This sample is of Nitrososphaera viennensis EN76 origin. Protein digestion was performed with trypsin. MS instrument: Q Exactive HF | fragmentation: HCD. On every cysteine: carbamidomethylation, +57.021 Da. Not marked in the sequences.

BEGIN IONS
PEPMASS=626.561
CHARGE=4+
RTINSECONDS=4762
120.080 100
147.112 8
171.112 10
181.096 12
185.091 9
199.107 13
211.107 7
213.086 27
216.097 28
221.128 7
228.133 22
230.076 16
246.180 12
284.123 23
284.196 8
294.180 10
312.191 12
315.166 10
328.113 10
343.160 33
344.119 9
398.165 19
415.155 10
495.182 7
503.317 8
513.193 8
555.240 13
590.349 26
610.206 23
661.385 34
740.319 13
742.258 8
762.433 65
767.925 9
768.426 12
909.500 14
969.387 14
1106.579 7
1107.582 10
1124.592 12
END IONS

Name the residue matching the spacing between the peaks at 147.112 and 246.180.
Observed difference: 99.068. Matching residue: valine (V). Residue mass: 99.068.

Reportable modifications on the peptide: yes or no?
No modification to report.

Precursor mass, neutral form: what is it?
2502.215 Da, from (m/z − 1.00728) × 4.

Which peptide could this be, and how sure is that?
INDPDANNDPTLVNTFTASSAVVK (prob. 0.99)

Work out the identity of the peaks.
120.080  F immonium
762.433  y_8
661.385  y_7
343.160  b_3
216.097  internal-NT
213.086  internal-DP
590.349  y_6
284.123  internal-PDA
228.133  b_2
398.165  internal-PDAN
230.076  internal-ND
909.500  y_9
969.387  b_9
199.107  internal-PT
740.319  b_7
555.240  b_5
181.096  internal-PT-H2O
312.191  internal-PTL
246.180  y_2
768.426  y_15²⁺ M+1
1124.592  y_11
415.155  internal-DANN
294.180  internal-PTL-H2O
328.113  internal-DPD
171.112  internal-AV
315.166  a_3
1107.582  y_11-H2O M+1
767.925  y_15²⁺
185.091  internal-DP-CO
344.119  internal-NND
503.317  y_5
147.112  y_1
1106.579  y_11-H2O
211.107  b_2-NH3